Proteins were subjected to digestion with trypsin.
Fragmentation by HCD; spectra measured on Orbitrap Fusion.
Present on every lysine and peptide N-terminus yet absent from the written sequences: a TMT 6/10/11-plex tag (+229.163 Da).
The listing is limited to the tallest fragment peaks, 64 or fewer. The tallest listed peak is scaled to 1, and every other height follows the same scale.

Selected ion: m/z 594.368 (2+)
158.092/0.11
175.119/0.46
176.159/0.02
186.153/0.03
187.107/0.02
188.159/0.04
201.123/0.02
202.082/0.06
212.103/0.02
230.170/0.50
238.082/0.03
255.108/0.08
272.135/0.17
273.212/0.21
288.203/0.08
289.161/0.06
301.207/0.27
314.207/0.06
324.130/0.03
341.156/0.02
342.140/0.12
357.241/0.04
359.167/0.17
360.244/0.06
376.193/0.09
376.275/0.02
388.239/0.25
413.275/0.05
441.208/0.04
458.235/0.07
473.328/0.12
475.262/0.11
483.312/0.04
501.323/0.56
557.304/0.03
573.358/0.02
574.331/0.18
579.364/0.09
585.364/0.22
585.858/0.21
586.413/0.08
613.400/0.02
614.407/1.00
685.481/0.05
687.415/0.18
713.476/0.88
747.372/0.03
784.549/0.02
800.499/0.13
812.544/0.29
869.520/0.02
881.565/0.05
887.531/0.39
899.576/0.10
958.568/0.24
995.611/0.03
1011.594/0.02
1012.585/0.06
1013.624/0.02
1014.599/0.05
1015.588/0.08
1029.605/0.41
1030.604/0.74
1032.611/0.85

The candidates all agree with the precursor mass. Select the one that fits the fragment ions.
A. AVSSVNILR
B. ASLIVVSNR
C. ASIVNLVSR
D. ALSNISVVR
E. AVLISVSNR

Candidate B.

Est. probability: 99%
Fragment annotation: 175.119: y1, 289.161: y2, 376.193: y3, 475.262: y4, 574.331: y5, 687.415: y6, 800.499: y7, 887.531: y8, 301.207: b1, 388.239: b2, 501.323: b3, 614.407: b4, 713.476: b5, 812.544: b6, 899.576: b7, 1013.624: b8, 158.092: y1-NH3, 272.135: y2-NH3, 359.167: y3-NH3, 458.235: y4-NH3, 557.304: y5-NH3, 869.520: y8-H2O, 483.312: b3-H2O, 881.565: b7-H2O, 995.611: b8-H2O, 273.212: a1, 360.244: a2, 473.328: a3, 586.413: a4, 685.481: a5, 784.549: a6, 585.364: precursor-H2O(2+), 585.858: precursor-NH3(2+), 187.107: internal VS, 201.123: internal SL, 202.082: internal SN, 314.207: internal SLI, 413.275: internal SLIV, 230.170: intact tag